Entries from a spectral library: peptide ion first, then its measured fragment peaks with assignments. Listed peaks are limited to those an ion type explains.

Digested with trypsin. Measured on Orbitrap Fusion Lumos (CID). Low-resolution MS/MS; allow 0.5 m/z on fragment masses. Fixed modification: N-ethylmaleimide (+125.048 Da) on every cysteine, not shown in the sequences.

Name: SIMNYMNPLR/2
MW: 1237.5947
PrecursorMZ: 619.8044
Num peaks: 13
385.11 54 y3
386.02 8 y3 isotope
446.06 9 b4
499.20 44 y4
519.59 100 y8++
591.09 9 b5-H2O
610.78 52 prec-H2O++
630.12 88 y5
793.30 26 y6
854.15 27 b7
907.22 34 y7
1038.35 54 y8
1064.19 7 b9
Conf.: very strong

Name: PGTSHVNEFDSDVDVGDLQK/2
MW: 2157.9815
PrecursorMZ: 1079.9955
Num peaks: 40
388.20 13 y3
480.10 15 b5
503.15 7 y4
551.04 5 a6
560.13 33 y5
579.16 26 b6
659.13 100 y6
750.65 14 b14++
774.21 31 y7
805.09 14 b8-NH3
822.29 19 b8
873.30 70 y8
908.88 15 y16++
951.26 11 b9-H2O
952.29 13 b9-NH3
969.32 20 b9
988.37 11 y9
1002.88 16 y18++
1006.83 16 b19++
1031.30 11 y19++
1057.26 5 y10-H2O
1067.27 4 b10-NH3
1084.26 31 b10
1171.52 8 b11
1190.40 20 y11
1191.48 6 y11 isotope
1286.46 53 b12
1337.75 46 y12
1385.53 41 b13
1466.51 12 y13
1500.51 96 b14
1563.60 5 y14-NH3
1580.65 77 y14
1599.54 47 b15
1600.55 9 b15 isotope
1656.79 8 b16
1679.69 23 y15
1771.55 43 b17
1816.61 4 y16
1884.86 23 b18
Conf.: very strong

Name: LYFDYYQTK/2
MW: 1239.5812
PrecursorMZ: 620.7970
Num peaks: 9
277.04 20 b2
358.99 5 y3-NH3
424.08 7 b3
539.09 14 y4 or b4
564.58 9 y8++
817.17 25 y6
818.02 5 y6 isotope
964.27 100 y7
1127.29 5 y8
Conf.: very strong